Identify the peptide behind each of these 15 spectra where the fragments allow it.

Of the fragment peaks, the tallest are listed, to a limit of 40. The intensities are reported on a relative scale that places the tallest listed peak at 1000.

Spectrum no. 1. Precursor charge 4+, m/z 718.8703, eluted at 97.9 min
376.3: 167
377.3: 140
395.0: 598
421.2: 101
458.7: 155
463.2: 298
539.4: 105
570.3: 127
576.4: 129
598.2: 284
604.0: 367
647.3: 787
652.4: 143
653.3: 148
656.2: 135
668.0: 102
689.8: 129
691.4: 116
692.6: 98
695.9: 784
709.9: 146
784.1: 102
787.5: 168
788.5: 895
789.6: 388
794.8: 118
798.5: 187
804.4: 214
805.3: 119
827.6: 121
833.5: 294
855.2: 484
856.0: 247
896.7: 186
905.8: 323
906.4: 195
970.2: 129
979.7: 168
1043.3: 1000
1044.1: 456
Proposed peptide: IK[+229.1629]HFDGEDYTC[+57.0215]ITFQPDLSK[+229.1629]
Conf.: 99%
Protein's organism: Homo sapiens; Neutral mass: 2871.452 Da
Peak assignments:
y1: 376.3
y5^2+: 395.0
y6^2+: 458.7
y2: 463.2
y3: 576.4
b13^3+: 604.0
b9^2+: 668.0
y4: 691.4
b15^3+: 695.9
y5: 788.5
y5 M+1: 789.6
b11^2+: 798.5
b18^3+: 804.4
b12^2+: 855.2
b13^2+: 905.8
b15^2+: 1043.3

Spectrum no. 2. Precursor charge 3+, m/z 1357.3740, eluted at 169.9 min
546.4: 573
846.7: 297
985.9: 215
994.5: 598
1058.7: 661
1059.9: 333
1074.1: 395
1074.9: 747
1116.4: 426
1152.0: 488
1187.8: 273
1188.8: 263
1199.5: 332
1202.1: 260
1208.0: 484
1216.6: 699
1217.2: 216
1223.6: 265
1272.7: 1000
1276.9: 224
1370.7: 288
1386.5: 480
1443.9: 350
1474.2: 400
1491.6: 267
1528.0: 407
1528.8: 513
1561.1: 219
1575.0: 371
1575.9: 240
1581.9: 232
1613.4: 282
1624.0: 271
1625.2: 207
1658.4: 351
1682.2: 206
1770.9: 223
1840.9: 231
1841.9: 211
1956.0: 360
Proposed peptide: MIQTPDADLDVTNIIQADEPTTLTTNALDLNSVLGK[+229.1629]
Conf.: 90%
Protein's organism: Homo sapiens; Neutral mass: 4069.100 Da
Peak assignments:
y3: 546.4
y6: 846.7
y17^2+: 994.5
y18^2+: 1058.7
y8: 1074.9
y19^2+: 1116.4
y20^2+: 1152.0
y9: 1187.8
b11: 1199.5
y12: 1474.2
b14: 1528.0
y13: 1575.0
y13 M+1: 1575.9
b15-17: 1624.0
b15-17 M+1: 1625.2
y33-18^2+ or y33-17^2+: 1840.9

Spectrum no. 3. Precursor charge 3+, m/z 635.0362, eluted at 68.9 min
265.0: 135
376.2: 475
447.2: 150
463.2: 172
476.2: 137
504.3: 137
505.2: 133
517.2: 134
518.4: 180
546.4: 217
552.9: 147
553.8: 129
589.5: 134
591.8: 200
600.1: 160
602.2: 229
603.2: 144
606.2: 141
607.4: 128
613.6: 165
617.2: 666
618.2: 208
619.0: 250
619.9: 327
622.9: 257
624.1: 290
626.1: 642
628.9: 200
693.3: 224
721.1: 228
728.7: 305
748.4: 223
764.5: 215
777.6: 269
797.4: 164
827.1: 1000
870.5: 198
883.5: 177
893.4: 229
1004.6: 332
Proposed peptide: HIVIDGSNVAITHGLK[+229.1629]
Conf.: 99%
Protein's organism: Homo sapiens; Neutral mass: 1902.087 Da
Peak assignments:
y1: 376.2
b4: 463.2
y3: 546.4
y15^3+: 589.5
y9^2+: 591.8
b6-18: 617.2
b6-18 M+1: 618.2
y10-18^2+: 626.1
y12^2+: 721.1
b15^2+: 764.5
y13^2+: 777.6
y14^2+: 827.1
y15^2+: 883.5

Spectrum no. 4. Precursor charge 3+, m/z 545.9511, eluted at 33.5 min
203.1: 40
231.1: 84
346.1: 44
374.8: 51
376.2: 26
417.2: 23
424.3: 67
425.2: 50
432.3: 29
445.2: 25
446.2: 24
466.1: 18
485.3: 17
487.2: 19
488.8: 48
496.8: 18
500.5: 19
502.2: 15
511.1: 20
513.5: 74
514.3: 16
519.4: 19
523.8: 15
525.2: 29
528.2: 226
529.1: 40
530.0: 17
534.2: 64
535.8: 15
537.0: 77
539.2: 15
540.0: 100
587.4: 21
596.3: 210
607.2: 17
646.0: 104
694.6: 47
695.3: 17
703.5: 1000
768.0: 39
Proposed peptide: TEDVNTLDSEK[+229.1629]R
Conf.: 99%
Protein's organism: Homo sapiens; Neutral mass: 1634.831 Da
Peak assignments:
a2: 203.1
b2: 231.1
b3: 346.1
y4^2+: 374.8
y5^2+: 432.3
b4: 445.2
y8^2+: 596.3
y9^2+: 646.0
y10^2+: 703.5
y11^2+: 768.0

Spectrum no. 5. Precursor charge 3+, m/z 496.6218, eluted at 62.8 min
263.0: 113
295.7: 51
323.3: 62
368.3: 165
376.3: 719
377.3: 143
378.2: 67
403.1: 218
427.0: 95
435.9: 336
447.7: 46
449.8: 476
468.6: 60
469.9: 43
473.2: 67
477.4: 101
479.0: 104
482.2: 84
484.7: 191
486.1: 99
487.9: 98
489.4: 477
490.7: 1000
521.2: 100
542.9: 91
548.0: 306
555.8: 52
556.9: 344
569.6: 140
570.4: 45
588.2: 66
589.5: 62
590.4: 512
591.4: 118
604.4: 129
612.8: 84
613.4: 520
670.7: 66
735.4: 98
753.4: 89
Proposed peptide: FDDK[+229.1629]YTLK[+229.1629]
Conf.: 99%
Protein's organism: Homo sapiens; Neutral mass: 1486.844 Da
Peak assignments:
b2: 263.0
y3^2+: 295.7
b4^2+ or y4-18^2+: 368.3
y1: 376.3
b3: 378.2
y7^3+: 447.7
b5^2+: 449.8
y2: 489.4
p-18^3+: 490.7
b7-18^2+: 548.0
y5^2+: 555.8
b7^2+: 556.9
y3: 590.4
y3 M+1: 591.4
y6-18^2+: 604.4
y6^2+: 613.4
b4: 735.4
y4: 753.4

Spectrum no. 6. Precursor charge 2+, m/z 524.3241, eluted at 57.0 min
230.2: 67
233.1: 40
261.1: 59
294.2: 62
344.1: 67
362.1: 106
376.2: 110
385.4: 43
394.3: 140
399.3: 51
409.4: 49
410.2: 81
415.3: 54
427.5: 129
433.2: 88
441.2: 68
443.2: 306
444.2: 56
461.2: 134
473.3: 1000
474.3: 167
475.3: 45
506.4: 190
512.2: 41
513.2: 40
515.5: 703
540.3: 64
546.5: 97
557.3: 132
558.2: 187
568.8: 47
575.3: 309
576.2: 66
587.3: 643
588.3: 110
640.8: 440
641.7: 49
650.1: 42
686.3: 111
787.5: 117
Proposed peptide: IFTVNPK[+229.1629]
Conf.: 98%
Neutral mass: 1046.634 Da
Peak assignments:
a2: 233.1
b2: 261.1
b3-18: 344.1
b3: 362.1
y1: 376.2
y5^2+: 394.3
b4-18: 443.2
b4: 461.2
y2: 473.3
y2 M+1: 474.3
p-18^2+: 515.5
b5-18: 557.3
b5-17: 558.2
b5: 575.3
b5 M+1: 576.2
y3: 587.3
y3 M+1: 588.3
y4: 686.3
y5: 787.5

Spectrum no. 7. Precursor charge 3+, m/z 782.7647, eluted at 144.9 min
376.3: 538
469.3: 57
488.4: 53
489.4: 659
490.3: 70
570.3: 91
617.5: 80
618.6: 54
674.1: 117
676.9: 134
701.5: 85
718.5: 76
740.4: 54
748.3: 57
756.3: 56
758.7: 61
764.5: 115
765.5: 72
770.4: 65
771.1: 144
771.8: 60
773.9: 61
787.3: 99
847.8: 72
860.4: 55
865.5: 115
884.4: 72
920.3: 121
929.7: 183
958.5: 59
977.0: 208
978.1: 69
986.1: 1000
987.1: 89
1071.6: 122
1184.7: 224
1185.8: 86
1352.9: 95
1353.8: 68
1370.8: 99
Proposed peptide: QNLLTMEQILSVEETQIK[+229.1629]
Conf.: 99%
Protein's organism: Homo sapiens; Neutral mass: 2345.272 Da
Peak assignments:
y1: 376.3
b4: 469.3
y2: 489.4
y2 M+1: 490.3
b5: 570.3
y3: 617.5
b12-18^2+: 676.9
b6 or y4-17: 701.5
y4: 718.5
b15^2+: 865.5
b16^2+: 929.7
b8: 958.5
b17-18^2+: 977.0
b17^2+: 986.1
b9: 1071.6
b10: 1184.7
b10 M+1: 1185.8
b12: 1370.8

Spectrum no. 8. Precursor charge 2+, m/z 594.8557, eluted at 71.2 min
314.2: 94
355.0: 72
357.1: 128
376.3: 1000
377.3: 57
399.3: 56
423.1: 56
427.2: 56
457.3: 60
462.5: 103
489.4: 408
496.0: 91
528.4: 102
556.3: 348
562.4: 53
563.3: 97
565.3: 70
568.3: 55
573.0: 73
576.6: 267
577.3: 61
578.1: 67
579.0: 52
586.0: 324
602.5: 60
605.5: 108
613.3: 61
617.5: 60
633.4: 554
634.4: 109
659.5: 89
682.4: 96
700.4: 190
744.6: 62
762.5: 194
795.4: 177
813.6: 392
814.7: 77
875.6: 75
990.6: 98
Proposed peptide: VVDLEGSLK[+229.1629]
Conf.: 99%
Protein's organism: Homo sapiens; Neutral mass: 1187.697 Da
Peak assignments:
b3: 314.2
y1: 376.3
y1 M+1: 377.3
a4: 399.3
b4: 427.2
y2: 489.4
y7^2+: 496.0
a5: 528.4
b5: 556.3
p-18^2+: 586.0
b6: 613.3
y4: 633.4
y4 M+1: 634.4
b7-18: 682.4
b7: 700.4
y5-18: 744.6
y5: 762.5
b8-18: 795.4
b8: 813.6
b8 M+1: 814.7
y6: 875.6
y7: 990.6

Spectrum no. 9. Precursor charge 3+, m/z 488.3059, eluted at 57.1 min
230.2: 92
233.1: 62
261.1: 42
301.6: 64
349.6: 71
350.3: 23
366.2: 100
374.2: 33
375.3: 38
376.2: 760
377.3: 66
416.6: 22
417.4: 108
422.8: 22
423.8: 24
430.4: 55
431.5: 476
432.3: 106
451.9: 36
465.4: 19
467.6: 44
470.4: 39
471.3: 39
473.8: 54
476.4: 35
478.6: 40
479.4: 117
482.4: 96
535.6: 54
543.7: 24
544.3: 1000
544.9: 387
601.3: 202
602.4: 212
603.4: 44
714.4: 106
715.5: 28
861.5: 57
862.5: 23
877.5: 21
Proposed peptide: K[+229.1629]QDPYLLK[+229.1629]
Conf.: 55%
Neutral mass: 1461.896 Da
Peak assignments:
b4^2+: 349.6
y1: 376.2
y1 M+1: 377.3
b5^2+: 431.5
p-18^3+: 482.4
b7^2+: 544.3
b3: 601.3
y3: 602.4
y3 M+1: 603.4
b5: 861.5

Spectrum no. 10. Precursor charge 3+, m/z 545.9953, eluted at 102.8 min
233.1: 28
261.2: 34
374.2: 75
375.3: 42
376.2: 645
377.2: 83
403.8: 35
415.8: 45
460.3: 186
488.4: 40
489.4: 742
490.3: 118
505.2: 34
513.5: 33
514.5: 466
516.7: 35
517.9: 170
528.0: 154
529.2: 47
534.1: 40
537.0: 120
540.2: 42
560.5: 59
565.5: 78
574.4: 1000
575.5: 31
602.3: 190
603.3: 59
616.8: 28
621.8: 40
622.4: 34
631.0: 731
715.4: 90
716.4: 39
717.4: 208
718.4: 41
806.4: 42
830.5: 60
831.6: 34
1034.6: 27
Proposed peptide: DK[+229.1629]DFAIDIIK[+229.1629]
Conf.: 99%
Protein's organism: Homo sapiens; Neutral mass: 1634.964 Da
Peak assignments:
y1: 376.2
y1 M+1: 377.2
b5^2+: 403.8
y5^2+: 415.8
b6^2+: 460.3
y2: 489.4
y2 M+1: 490.3
b7^2+: 517.9
b8^2+: 574.4
y3: 602.3
y3 M+1: 603.3
b9^2+: 631.0
y4: 717.4
y4 M+1: 718.4
b5: 806.4
y5: 830.5
y5 M+1: 831.6
b7: 1034.6

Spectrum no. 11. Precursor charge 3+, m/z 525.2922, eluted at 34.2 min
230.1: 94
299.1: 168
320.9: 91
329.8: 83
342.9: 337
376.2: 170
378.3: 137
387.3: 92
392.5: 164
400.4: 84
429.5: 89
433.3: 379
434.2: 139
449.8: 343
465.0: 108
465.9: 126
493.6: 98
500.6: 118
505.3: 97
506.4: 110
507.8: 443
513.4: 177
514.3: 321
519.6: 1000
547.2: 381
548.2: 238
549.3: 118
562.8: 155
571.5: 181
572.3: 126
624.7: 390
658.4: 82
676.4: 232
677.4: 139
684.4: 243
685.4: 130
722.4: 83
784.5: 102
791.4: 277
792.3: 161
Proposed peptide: YYK[+229.1629]VDENGK[+229.1629]
Conf.: 99%
Protein's organism: Homo sapiens; Neutral mass: 1572.855 Da
Peak assignments:
a2: 299.1
b3^2+: 342.9
y1: 376.2
b4^2+: 392.5
y2: 433.3
y2 M+1: 434.2
b5^2+: 449.8
b6-18^2+: 505.3
b6^2+: 514.3
p-18^3+: 519.6
y3: 547.2
b7^2+: 571.5
y7^2+: 624.7
y4: 676.4
b3: 684.4
b3 M+1: 685.4
y5: 791.4
y5 M+1: 792.3

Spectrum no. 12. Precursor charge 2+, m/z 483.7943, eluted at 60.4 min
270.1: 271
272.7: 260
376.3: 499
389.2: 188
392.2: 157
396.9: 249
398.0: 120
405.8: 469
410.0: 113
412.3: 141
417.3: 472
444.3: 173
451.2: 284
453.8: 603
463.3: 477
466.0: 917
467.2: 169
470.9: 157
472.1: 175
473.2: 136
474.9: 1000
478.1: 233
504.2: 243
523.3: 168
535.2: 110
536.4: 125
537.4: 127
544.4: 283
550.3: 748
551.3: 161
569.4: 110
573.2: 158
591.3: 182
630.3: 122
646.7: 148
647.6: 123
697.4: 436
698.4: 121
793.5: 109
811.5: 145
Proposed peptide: GVLFSSK[+229.1629]
Conf.: 99%
Protein's organism: Homo sapiens; Neutral mass: 965.574 Da
Peak assignments:
b3: 270.1
y1: 376.3
a4: 389.2
y5^2+: 405.8
b4: 417.3
y2: 463.3
p-18^2+: 474.9
b5: 504.2
y3: 550.3
y3 M+1: 551.3
b6-18: 573.2
b6: 591.3
y4: 697.4
y4 M+1: 698.4
y5-17: 793.5

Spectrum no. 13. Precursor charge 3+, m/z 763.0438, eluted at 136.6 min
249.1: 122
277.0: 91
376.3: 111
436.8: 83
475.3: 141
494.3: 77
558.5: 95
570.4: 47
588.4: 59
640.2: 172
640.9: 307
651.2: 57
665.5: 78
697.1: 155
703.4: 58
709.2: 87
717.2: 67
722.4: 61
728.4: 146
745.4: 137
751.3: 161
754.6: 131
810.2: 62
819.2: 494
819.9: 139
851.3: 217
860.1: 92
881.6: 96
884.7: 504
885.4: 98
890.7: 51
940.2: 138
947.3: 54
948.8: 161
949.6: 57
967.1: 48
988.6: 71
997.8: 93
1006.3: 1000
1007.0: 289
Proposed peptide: YLDQMEDLYEDFHIVK[+229.1629]
Conf.: 99%
Protein's organism: Homo sapiens; Neutral mass: 2286.110 Da
Peak assignments:
a2: 249.1
b2: 277.0
y1: 376.3
y5^2+: 436.8
y2: 475.3
y6^2+: 494.3
y3-18: 570.4
y3: 588.4
y8^2+: 640.2
b5: 651.2
y9^2+: 697.1
y10-18^2+: 745.4
y10^2+: 754.6
y11^2+: 819.2
y12^2+: 884.7
y13^2+: 948.8
y14^2+: 1006.3

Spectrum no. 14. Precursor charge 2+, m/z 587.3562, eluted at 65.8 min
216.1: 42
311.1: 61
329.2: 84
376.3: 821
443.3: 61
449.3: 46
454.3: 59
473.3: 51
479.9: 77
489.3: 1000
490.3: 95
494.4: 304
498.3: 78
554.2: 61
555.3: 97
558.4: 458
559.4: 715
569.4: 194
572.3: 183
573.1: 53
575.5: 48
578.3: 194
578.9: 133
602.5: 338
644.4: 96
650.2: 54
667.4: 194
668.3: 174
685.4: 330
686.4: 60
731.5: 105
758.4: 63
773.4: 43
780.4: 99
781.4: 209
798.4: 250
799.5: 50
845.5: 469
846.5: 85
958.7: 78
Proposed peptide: NTINEIIK[+229.1629]
Conf.: 99%
Protein's organism: Homo sapiens; Neutral mass: 1172.698 Da
Peak assignments:
b2: 216.1
b3-18: 311.1
b3: 329.2
y1: 376.3
b4: 443.3
y6^2+: 479.9
y2: 489.3
y2 M+1: 490.3
b5-18: 554.2
b5-17: 555.3
b5: 572.3
p-18^2+: 578.3
y3: 602.5
b6-18: 667.4
b6: 685.4
b6 M+1: 686.4
y4: 731.5
b7-18: 780.4
b7-17: 781.4
b7: 798.4
b7 M+1: 799.5
y5: 845.5
y5 M+1: 846.5
y6: 958.7

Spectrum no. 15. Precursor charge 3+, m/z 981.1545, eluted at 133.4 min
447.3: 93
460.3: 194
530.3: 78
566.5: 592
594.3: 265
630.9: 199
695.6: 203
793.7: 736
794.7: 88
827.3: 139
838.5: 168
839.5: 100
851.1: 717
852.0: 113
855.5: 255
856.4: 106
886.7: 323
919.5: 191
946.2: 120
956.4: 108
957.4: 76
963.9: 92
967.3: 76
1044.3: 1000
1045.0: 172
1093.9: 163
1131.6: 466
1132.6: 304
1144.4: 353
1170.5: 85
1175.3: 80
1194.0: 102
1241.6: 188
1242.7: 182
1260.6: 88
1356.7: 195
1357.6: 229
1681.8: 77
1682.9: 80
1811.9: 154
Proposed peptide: VWGNVVTVEWADPVEEPDPEVM[+15.9949]AK[+229.1629]
Conf.: 99%
Protein's organism: Homo sapiens; Neutral mass: 2940.442 Da
Peak assignments:
y2: 447.3
y6^2+: 460.3
y8^2+: 566.5
y3: 594.3
y9^2+: 630.9
y10^2+: 695.6
y12^2+: 793.7
b8-17: 838.5
b8-17 M+1: 839.5
y13^2+: 851.1
b8: 855.5
b8 M+1: 856.4
y14^2+: 886.7
y6: 919.5
a9: 956.4
y16^2+: 1044.3
y17^2+: 1093.9
y8: 1131.6
y8 M+1: 1132.6
y18^2+: 1144.4
b10: 1170.5
y19^2+: 1194.0
b11: 1241.6
b11 M+1: 1242.7
y9: 1260.6
b12: 1356.7
b15: 1681.8

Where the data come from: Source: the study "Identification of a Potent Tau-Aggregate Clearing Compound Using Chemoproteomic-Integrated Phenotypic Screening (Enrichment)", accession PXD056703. The biological source of the sample is Homo sapiens. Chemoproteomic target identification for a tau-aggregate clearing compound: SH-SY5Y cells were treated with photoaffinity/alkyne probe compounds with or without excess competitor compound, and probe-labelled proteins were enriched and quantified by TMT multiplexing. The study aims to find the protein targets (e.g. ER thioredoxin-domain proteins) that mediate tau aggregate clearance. Live SH-SY5Y cells treated with probe (5 µM) ± competitor (25 µM) 30 min; lysis, CuAAC click to biotin-azide, MeOH/CHCl3 precipitation, reduction/alkylation, streptavidin enrichment, on-bead trypsin digestion, TMT labelling, fractionation; Orbitrap Fusion Lumos. Conditions of this sample: strain: SH-SY5Y; material: cell lysate; extract: streptavidin enrichment of probe-labelled proteins. Proteolytic enzyme: trypsin. Data were collected with CID fragmentation on Orbitrap Fusion Lumos. Fragment m/z values are accurate only to about 0.5.